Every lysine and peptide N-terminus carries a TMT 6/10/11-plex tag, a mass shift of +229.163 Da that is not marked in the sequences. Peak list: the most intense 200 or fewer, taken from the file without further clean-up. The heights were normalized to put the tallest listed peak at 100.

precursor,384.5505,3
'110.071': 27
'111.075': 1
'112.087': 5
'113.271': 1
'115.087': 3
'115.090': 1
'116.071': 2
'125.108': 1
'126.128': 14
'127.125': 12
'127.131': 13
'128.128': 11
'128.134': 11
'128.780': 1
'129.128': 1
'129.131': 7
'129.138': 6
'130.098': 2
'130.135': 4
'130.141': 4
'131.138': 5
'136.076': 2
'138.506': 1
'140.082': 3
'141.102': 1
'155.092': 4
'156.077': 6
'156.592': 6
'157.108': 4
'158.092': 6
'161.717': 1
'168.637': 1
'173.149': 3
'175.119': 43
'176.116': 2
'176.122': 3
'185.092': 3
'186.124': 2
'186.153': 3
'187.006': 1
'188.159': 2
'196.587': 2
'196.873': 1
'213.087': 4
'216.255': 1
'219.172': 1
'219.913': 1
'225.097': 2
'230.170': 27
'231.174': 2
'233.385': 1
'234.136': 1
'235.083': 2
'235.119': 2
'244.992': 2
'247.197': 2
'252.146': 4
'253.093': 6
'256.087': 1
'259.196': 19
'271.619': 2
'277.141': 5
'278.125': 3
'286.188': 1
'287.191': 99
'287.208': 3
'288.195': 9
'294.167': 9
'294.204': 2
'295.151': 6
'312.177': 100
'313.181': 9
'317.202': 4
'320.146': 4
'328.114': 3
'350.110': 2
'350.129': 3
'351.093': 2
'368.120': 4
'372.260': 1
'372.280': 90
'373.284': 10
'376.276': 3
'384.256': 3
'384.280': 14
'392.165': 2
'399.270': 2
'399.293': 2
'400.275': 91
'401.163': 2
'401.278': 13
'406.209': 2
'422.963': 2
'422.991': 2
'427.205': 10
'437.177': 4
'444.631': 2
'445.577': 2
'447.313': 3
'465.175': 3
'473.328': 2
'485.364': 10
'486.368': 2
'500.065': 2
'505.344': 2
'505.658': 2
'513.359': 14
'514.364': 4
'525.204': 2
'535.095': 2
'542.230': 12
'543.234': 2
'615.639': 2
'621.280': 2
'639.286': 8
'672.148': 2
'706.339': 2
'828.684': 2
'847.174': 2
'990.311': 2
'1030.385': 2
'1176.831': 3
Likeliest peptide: GLLPDDHR - high
Modifications: only the fixed ones; Precursor mass error: -0.1 ppm; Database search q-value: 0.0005; Protein: 2-hydroxyacyl-CoA lyase (KIW84_011343, A0A9D5BAV7); Location: 253-260; Organism: Pisum sativum; Precursor neutral mass: 1150.630 Da; Stretches of unproven order: none
Peak assignments: 110.071 is H immonium | 111.075 is H immonium iso1 | 112.087 is R-NH3 immonium | 126.128 is reporter | 127.125 is reporter | 127.131 is reporter | 128.128 is reporter | 128.134 is reporter | 129.128 is reporter | 129.131 is reporter | 129.138 is reporter | 130.135 is reporter | 130.141 is reporter | 131.138 is reporter | 156.592 is y2++ | 157.108 is y1-H2O | 158.092 is y1-NH3 | 175.119 is y1 | 176.122 is y1 iso1 | 185.092 is int(PD-CO) | 213.087 is int(PD) | 225.097 is int(DH-CO) | 230.170 is cleaved tag | 231.174 is cleaved tag iso1 | 253.093 is int(DH) | 259.196 is a1 | 271.619 is y4++ | 287.191 is b1 | 288.195 is b1 iso1 | 294.167 is y2-H2O | 295.151 is y2-NH3 | 312.177 is y2 | 313.181 is y2 iso1 | 320.146 is y5++ | 328.114 is int(PDD) | 368.120 is int(DDH) | 372.280 is a2 | 373.284 is a2 iso1 | 400.275 is b2 | 401.278 is b2 iso1 | 427.205 is y3 | 465.175 is int(PDDH) | 485.364 is a3 | 486.368 is a3 iso1 | 513.359 is b3 | 514.364 is b3 iso1 | 525.204 is y4-NH3 | 542.230 is y4 | 543.234 is y4 iso1 | 639.286 is y5

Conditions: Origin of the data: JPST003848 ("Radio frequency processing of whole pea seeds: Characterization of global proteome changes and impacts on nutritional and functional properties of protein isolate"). Sample organism: Lathyrus oleraceus subsp. oleraceus. Sample details: material: seed protein isolate. Peptides were generated by digestion with trypsin. Spectra were recorded on Q Exactive using HCD fragmentation.